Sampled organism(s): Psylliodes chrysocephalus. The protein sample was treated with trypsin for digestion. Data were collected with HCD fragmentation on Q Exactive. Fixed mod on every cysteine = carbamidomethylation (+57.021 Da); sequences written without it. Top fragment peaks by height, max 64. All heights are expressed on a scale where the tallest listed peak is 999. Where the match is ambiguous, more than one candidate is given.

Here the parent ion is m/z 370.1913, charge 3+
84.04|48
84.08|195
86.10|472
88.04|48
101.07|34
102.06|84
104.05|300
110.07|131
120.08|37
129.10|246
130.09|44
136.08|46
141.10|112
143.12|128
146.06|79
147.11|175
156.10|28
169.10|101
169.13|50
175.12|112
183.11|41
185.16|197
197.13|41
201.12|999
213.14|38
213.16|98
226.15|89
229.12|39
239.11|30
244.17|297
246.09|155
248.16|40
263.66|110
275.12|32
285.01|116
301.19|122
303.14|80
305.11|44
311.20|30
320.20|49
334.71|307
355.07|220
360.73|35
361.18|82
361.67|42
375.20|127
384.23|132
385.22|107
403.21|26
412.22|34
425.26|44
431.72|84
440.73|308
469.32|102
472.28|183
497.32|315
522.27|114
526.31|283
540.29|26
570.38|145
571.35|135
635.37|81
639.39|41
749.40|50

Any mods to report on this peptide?
No modification to report.

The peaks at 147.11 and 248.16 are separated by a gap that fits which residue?
A gap of 101.05 fits threonine (T), residue mass 101.05.

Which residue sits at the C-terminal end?
Lysine [K].

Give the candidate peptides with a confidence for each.
  DIMNIHHTK: confident, 99%

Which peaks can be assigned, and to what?
imm K-17 = 84.08; imm L/I = 86.10; a1 = 88.04; imm M = 104.05; imm H = 110.07; y1-18 = 129.10; y1-17 = 130.09; y1 = 147.11; a2 = 201.12; b2 = 229.12; y2 = 248.16; y6^2+ = 375.20; y3 = 385.22; y7-18^2+ = 431.72; y7^2+ = 440.73; y4 = 522.27; y5 = 635.37; y6 = 749.40

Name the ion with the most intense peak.
Peak m/z 201.12 -> a2: the first 2 residues (DI), charge 1+, minus CO.

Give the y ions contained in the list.
y1, y2, y3, y4, y5, y6 and y7.

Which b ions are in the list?
b2.